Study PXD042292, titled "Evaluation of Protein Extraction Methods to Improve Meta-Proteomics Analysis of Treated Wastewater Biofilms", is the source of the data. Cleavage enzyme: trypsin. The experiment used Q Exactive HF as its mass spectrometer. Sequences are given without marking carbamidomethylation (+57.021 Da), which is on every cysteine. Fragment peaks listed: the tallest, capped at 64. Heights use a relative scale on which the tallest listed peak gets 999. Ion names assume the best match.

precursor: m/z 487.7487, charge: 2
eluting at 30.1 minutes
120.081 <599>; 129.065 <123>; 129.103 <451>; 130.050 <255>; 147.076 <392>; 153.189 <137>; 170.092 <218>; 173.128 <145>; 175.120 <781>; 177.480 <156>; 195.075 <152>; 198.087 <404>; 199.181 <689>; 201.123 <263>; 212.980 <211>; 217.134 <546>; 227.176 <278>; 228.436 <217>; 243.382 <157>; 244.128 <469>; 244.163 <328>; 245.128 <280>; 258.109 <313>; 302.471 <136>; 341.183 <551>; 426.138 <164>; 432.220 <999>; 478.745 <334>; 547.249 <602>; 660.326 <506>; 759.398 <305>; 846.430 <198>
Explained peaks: y1+ = 175.120; y4+ = 432.220; y5+ = 547.249; y6+ = 660.326; y7+ = 759.398; y8+ = 846.430; b2-H2O+ = 198.087; p-H2O++ = 478.745; internal-DAA = 258.109
Potential peptides: {"QSVLDAADR": "99%"}
Chemical formula: C39H67N13O16 | Explained intensity: 39% | Source protein: Outer membrane protein W (L292_1329, S7XYL8) | Position in protein: 78-86 | Measured neutral mass: 973.483 Da